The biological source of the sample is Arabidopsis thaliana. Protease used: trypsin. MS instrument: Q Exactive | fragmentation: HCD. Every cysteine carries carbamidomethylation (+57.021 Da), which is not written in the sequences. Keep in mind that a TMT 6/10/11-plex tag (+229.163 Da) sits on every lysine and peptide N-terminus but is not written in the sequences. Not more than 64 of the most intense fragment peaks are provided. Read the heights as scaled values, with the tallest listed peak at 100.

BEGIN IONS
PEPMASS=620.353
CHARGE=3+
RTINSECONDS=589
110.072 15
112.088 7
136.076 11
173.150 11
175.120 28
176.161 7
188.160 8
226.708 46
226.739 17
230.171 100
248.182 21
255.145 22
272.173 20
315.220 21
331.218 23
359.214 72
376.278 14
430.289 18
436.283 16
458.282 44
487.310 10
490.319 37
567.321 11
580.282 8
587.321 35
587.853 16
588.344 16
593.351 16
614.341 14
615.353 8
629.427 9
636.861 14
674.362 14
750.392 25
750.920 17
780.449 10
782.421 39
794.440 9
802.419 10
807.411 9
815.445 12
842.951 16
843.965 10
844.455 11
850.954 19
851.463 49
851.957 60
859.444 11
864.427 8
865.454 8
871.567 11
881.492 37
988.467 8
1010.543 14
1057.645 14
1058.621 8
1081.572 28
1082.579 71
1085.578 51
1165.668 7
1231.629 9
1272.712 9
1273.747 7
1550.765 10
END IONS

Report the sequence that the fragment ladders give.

Converting the precursor at m/z 620.353 (3+) to neutral mass gives 1858.037 Da.

y series read C-terminus first; origin at water plus a proton (19.018):
y1 175.120: +156.102 = R
y2 272.173: +97.053 = P
y3 629.427: +357.254 = K(+229.16)
y5 871.567: +242.140 = possibly E + L/I
y 1057.645: +186.078 = possibly W, or A + D, or E + G
Gap from the last y ion to MH+: 801.40 = an open gap

Stepping through the b ions from the N-terminus, beginning from a proton (1.007):
b1 359.214: +358.207 = E with the terminal +229.16
b2 458.282: +99.068 = V
b3 587.321: +129.039 = E
b4 674.362: +87.041 = S
b5 802.419: +128.057 = Q
b6 859.444: +57.025 = G
b7 988.467: +129.023 = E

Sequence with mass gaps: EVESQGE(242.140 Da)KPR.

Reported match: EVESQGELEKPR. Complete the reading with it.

The gap of 242.140 is LE, calculated 242.127.
Whole peptide: calculated 1858.020 Da, measured 1858.037.

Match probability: 99%
Matched peaks:
230.171 → cleaved tag
359.214 → b1+
458.282 → b2+
587.321 → b3+
175.120 → y1+
331.218 → a1+
255.145 → y2-NH3+
315.220 → y3++
272.173 → y2+
430.289 → a2+
750.920 → y11++
436.283 → y5++
842.951 → b11++
593.351 → y8++
636.861 → y9++
674.362 → b4+
614.341 → parent-H2O+++
1057.645 → y7+
859.444 → b6+
871.567 → y5+
802.419 → b5+
629.427 → y3+
794.440 → b10++
1272.712 → y9+
988.467 → b7+
112.088 → imm R-NH3